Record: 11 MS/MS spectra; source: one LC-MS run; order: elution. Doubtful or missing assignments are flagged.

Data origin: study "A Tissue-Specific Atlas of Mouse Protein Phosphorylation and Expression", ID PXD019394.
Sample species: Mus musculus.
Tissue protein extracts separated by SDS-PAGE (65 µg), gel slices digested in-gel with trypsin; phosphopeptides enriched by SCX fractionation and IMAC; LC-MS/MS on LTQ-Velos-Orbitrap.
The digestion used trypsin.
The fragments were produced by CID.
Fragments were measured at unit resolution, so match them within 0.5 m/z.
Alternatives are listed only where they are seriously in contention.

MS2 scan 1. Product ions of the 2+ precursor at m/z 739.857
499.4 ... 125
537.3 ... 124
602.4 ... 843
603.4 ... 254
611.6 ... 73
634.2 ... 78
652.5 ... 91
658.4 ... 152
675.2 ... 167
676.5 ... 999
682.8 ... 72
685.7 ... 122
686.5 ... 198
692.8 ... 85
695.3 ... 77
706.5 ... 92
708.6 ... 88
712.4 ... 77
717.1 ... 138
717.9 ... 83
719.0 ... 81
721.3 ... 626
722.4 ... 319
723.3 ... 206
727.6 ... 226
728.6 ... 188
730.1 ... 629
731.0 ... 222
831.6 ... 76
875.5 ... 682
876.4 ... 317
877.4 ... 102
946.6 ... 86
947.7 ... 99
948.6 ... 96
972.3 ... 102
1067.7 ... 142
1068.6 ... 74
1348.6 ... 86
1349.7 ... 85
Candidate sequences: {"KTTGEENDPATWK with an M+2 precursor": "medium, 65%", "other": "very low, 35%"}
Interpreted peaks: {"b5-18": 499.4, "y5": 602.4, "y5 isotope": 603.4, "y6": 717.1, "y6 isotope": 717.9, "prec-18^2": 730.1, "b8": 875.5, "b8 isotope": 876.4, "b9": 972.3, "y12": 1348.6, "y12 isotope": 1349.7}

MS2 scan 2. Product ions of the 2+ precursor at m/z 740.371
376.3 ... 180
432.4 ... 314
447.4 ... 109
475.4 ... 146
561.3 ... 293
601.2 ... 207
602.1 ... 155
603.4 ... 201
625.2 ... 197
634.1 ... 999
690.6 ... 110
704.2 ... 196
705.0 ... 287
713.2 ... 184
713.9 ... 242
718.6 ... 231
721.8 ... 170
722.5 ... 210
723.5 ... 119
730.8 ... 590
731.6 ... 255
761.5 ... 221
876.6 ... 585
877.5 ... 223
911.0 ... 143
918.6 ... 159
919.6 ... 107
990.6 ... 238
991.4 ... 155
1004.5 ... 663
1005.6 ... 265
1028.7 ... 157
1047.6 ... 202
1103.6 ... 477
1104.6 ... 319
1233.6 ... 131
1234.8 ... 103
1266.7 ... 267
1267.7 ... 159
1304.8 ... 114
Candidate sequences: {"VLYVQDSLEGEAR with an M+1 precursor": "fairly high, 90%"}
Molecular formula: C64H103N17O23; Order taken from the database: S7-L8, G10-E11
Interpreted peaks: {"b3": 376.3, "y4": 432.4, "a4": 447.4, "b4": 475.4, "y5": 561.3, "b5": 603.4, "y11^2": 634.1, "y12^2": 690.6, "b6": 718.6, "prec-18^2": 730.8, "y7": 761.5, "y8": 876.6, "y8 isotope": 877.5, "b8": 918.6, "b8 isotope": 919.6, "y9": 1004.5, "y9 isotope": 1005.6, "b9": 1047.6, "y10": 1103.6, "b11": 1233.6, "b11 isotope": 1234.8, "y11": 1266.7, "y11 isotope": 1267.7, "b12": 1304.8}

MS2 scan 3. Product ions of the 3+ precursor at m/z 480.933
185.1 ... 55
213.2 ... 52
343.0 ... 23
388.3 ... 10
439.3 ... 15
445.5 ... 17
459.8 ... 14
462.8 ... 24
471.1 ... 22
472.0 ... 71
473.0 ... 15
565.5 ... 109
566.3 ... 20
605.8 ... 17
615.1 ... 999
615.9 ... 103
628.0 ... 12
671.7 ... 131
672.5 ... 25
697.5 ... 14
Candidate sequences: {"VLVVH[Carbamidomethyl]DGFEGLAK": "low, 45%", "VLVVHD[Carbamidomethyl]GFEGLAK": "very low, 20%", "other": "very low, 35%"}
Interpreted peaks, assuming the first: {"a2": 185.1, "b2": 213.2, "b8^2": 462.8, "y10^2": 565.5, "y11^2": 615.1, "y12^2": 671.7}

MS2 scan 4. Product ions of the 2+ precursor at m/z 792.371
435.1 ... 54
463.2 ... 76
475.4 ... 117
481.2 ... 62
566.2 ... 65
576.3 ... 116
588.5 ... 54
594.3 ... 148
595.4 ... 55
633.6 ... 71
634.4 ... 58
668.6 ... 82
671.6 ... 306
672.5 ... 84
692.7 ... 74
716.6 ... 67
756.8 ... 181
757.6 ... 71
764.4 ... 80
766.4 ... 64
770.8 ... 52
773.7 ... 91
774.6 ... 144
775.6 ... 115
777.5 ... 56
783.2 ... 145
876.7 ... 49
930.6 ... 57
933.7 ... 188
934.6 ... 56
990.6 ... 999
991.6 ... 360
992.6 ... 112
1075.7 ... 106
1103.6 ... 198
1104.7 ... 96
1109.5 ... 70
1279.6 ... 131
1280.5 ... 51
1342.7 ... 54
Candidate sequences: {"SN[Deamidated]DYIGGC[Carbamidomethyl]QLGISAK": "fairly high, 95%"}
Molecular formula: C66H106N18O25S; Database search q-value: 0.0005; Order taken from the database: S1-Y4, G7-C8, G11-I12, S13-K15
Interpreted peaks: {"b4-18": 463.2, "y5": 475.4, "b4": 481.2, "a5": 566.2, "b5-18": 576.3, "y6": 588.5, "b5": 594.3, "b5 isotope": 595.4, "y7": 716.6, "prec-18^2": 783.2, "y9": 933.7, "y9 isotope": 934.6, "y10": 990.6, "y10 isotope": 991.6, "y11": 1103.6, "y11 isotope": 1104.7, "b10": 1109.5, "b12": 1279.6, "b12 isotope": 1280.5}

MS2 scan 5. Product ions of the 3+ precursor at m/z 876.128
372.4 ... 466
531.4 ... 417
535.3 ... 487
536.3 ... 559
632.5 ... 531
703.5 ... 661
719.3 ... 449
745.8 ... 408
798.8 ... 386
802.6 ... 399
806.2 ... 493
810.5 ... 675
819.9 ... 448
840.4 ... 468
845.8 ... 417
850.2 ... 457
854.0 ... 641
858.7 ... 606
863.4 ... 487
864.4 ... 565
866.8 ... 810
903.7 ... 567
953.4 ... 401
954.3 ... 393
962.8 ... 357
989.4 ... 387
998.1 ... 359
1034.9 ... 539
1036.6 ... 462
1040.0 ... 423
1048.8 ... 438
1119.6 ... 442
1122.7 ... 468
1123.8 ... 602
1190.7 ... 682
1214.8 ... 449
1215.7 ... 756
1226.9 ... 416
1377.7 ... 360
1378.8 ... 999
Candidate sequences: {"SIHNLGTILTTN[Deamidated]AVASETVATGEGLR": "low, 40%", "SIHN[Deamidated]LGTILTTNAVASETVATGEGLR": "very low, 35%", "other": "very low, 25%"}
Interpreted peaks, assuming the first: {"y5": 531.4, "y6": 632.5, "y7": 703.5, "b14^2": 719.3, "y8": 802.6, "y9": 903.7, "b19^2": 962.8, "b20^2": 998.1, "b21^2": 1048.8, "y11": 1119.6, "y12": 1190.7, "b25^2": 1226.9}

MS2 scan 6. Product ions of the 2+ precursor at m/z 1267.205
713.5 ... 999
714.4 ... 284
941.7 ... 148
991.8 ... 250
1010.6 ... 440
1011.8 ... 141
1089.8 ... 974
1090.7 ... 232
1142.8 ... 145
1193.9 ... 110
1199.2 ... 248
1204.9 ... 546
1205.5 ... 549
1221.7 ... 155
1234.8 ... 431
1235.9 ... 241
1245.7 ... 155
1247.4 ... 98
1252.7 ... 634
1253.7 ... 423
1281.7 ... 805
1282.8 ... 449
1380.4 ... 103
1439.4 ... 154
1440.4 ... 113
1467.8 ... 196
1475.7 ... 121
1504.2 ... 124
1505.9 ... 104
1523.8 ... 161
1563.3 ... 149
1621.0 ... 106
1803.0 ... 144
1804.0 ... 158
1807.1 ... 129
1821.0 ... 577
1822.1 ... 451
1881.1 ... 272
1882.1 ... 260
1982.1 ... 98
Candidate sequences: {"IEIPVTPTSQSVPSSPSIPGTPTLK": "fairly high, 90%"}
Molecular formula: C113H189N27O38; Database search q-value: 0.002; Order taken from the database: I1-I3, P4-V5, P7-Q10, S11-V12, P13-S15, S17-I18, P19-K25
Interpreted peaks: {"y7": 713.5, "y7 isotope": 714.4, "y20^2": 991.8, "y10": 1010.6, "y10 isotope": 1011.8, "y22^2": 1089.8, "b12": 1252.7, "b12 isotope": 1253.7, "y13": 1281.7, "y13 isotope": 1282.8, "y15": 1467.8, "b15-18": 1505.9, "b15": 1523.8, "b16": 1621.0, "b18-18": 1803.0, "b18": 1821.0, "b18 isotope": 1822.1, "y19": 1881.1, "y19 isotope": 1882.1, "y20": 1982.1}

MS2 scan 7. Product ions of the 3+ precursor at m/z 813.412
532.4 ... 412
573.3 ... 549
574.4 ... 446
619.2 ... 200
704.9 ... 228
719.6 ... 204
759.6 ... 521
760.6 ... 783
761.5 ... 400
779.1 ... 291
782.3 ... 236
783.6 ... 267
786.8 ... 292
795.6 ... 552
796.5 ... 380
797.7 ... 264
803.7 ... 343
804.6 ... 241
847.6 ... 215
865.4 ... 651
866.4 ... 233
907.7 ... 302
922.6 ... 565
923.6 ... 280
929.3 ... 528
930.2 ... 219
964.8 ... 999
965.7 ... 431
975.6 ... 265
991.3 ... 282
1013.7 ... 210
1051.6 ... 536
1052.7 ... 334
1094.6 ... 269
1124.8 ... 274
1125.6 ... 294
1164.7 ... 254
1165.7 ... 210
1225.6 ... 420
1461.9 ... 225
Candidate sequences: {"INVLAAQYQSLLN[Deamidated]SYGEPVDDK": "medium, 70%", "other": "very low, 30%"}
Interpreted peaks: {"y5": 573.3, "y13^2": 719.6, "y7": 759.6, "y14^2": 783.6, "y8": 922.6, "y8 isotope": 923.6, "y16^2": 929.3, "y17^2": 964.8, "y18-18^2": 991.3, "y10": 1124.8}

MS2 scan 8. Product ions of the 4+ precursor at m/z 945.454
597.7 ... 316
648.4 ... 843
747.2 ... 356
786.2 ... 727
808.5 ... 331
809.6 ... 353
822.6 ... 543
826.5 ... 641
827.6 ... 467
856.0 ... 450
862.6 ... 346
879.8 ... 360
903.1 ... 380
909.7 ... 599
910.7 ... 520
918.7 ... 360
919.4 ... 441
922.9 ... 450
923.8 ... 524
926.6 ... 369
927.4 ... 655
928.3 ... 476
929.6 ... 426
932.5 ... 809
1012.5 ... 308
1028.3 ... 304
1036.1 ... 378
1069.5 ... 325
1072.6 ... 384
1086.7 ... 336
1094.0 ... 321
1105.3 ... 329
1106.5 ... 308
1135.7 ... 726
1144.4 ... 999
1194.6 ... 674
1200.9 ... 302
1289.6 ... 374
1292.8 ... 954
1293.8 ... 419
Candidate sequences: {"GQYYGGSLPN[Deamidated]VNQIGSSSVDLAFQTPFQSSGLDTSR": "very low, 35%", "GQYYGGSLPNVN[Deamidated]QIGSSSVDLAFQTPFQSSGLDTSR": "very low, 35%", "GQYYGGSLPNVNQIGSSSVDLAFQTPFQSSGLDTSR with an M+1 precursor": "very low, 10%", "GQYYGGSLPNVNQ[Deamidated]IGSSSVDLAFQTPFQSSGLDTSR": "very low, 5%", "other": "very low, 15%"}
Interpreted peaks, assuming the first: {"y6": 648.4, "b8-18": 808.5, "y8": 822.6, "b8": 826.5, "b22^2": 1105.3, "y22^2": 1144.4, "y11": 1194.6, "y23^2": 1200.9}

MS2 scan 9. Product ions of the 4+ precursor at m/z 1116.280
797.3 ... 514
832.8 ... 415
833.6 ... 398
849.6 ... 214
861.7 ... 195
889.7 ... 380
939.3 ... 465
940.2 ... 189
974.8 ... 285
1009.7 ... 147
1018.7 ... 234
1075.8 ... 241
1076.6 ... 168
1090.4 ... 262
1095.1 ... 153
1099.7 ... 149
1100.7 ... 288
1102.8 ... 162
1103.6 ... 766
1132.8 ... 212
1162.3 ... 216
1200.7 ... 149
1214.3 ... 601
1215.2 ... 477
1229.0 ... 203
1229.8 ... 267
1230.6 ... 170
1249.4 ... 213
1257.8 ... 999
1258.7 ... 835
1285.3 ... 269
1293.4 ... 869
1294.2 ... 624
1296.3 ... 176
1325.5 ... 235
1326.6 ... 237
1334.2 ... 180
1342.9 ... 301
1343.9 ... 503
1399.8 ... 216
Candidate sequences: {"VVSC[Carbamidomethyl]LDWSSQYPELLVASYNNNEEAPHEPDGVALVWNMK with an M+1 precursor": "very low, 35%", "VVSC[Carbamidomethyl]LDWSSQYPELLVASYNNNEEAPHEPDGVALVWN[Deamidated]MK": "very low, 30%", "VVSC[Carbamidomethyl]LDWSSQYPELLVASYNN[Deamidated]NEEAPHEPDGVALVWNMK": "very low, 10%", "VVSC[Carbamidomethyl]LDWSSQYPELLVASYN[Deamidated]NNEEAPHEPDGVALVWNMK": "very low, 5%", "other": "very low, 20%"}
Interpreted peaks, assuming the first: {"y7": 861.7, "y18^2": 1018.7, "y19^2": 1075.8, "b19^2": 1099.7, "y29^3": 1100.7, "y20^2 or y10": 1132.8, "b10": 1162.3, "y21^2": 1214.3, "y11": 1229.8, "y22^2": 1257.8, "y23^2": 1293.4, "b11": 1325.5, "y24^2": 1342.9}

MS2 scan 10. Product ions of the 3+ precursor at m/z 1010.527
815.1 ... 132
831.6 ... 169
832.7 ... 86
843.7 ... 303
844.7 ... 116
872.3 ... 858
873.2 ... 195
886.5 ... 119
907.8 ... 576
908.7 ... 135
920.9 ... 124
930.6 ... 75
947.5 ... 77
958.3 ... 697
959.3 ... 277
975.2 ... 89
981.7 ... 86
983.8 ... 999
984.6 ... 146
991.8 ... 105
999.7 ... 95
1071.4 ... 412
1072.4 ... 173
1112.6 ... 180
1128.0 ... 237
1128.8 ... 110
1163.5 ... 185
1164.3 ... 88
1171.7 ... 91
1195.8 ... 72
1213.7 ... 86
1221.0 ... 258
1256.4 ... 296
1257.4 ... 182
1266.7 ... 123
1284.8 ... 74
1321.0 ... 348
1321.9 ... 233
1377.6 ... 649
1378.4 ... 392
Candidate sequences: {"LC[Carbamidomethyl]LEADALLLTAGGN[Deamidated]LEDELREEVVQR with an M+2 precursor": "low, 60%", "LC[Carbamidomethyl]LEADALLLTAGGNLEDELREEVVQ[Deamidated]R with an M+2 precursor": "very low, 25%", "LC[Carbamidomethyl]LEADALLLTAGGNLEDELREEVVQR with an M+3 precursor": "very low, 5%"}
Interpreted peaks, assuming the first: {"y14^2": 843.7, "y15^2": 872.3, "b8": 886.5, "y16^2": 907.8, "y17^2": 958.3, "b9": 999.7, "y19^2": 1071.4, "b10": 1112.6, "y20^2": 1128.0, "y21^2": 1163.5, "b11-18": 1195.8, "b11": 1213.7, "b12-18": 1266.7, "b12": 1284.8, "y24^2": 1321.0, "y25^2": 1377.6}

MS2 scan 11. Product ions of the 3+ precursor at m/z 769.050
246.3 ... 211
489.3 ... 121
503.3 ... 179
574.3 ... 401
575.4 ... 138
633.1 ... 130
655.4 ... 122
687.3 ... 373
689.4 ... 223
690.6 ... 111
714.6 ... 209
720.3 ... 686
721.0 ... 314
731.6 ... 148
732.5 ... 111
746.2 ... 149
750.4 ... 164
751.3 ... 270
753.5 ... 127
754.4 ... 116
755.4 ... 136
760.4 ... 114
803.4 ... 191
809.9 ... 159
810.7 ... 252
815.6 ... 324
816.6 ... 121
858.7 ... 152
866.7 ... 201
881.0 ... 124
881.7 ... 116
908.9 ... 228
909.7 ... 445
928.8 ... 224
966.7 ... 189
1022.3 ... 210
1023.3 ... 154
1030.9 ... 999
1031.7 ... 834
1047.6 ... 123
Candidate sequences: {"FPEDGPELEEVLIQLAAADAR and a sodium ion in place of a proton (+21.982 Da), position not fixed by the fragments": "fairly high, 90%"}
Interpreted peaks: {"y2": 246.3, "b4": 489.3, "y5": 503.3, "y6": 574.3, "y6 isotope": 575.4, "b11^2": 633.1, "y7": 687.3, "b12^2": 689.4, "b13^2": 746.2, "b14^2": 809.9, "y8": 815.6, "y8 isotope": 816.6, "b15^2": 866.7, "y16^2": 881.0, "y17^2": 908.9, "y9 or b17-18^2": 928.8, "y18^2": 966.7, "b19^2 or y19^2": 1030.9}